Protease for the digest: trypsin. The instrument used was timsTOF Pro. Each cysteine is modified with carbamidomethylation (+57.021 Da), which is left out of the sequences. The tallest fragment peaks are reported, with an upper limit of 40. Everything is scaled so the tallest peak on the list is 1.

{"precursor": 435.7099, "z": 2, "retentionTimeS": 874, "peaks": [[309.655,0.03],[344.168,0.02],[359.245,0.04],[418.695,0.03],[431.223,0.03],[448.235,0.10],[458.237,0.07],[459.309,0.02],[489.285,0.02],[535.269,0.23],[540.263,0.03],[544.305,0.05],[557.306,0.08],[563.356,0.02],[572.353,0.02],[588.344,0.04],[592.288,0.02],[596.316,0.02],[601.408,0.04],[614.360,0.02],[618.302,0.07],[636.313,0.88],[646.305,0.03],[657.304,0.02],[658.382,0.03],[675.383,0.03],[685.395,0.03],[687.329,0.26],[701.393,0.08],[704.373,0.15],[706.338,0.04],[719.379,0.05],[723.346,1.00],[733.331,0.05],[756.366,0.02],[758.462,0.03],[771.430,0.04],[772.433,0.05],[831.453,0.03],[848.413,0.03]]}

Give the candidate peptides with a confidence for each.
FSTSWSR (confidence 99%)

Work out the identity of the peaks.
y5-H2O^2+ = 309.66 | y3 = 448.24 | y4 = 535.27 | y5-H2O = 618.30 | y5 = 636.31 | y6 = 723.35

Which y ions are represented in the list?
y3, y4, y5 and y6.

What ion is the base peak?
What appears at m/z 723.346 is y6, namely the last 6 residues (STSWSR), charge 1+.

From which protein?
Glycoside hydrolase (L914_09196, W2NB76), residues 98 to 104; the same sequence is also encoded elsewhere (other genes: 3).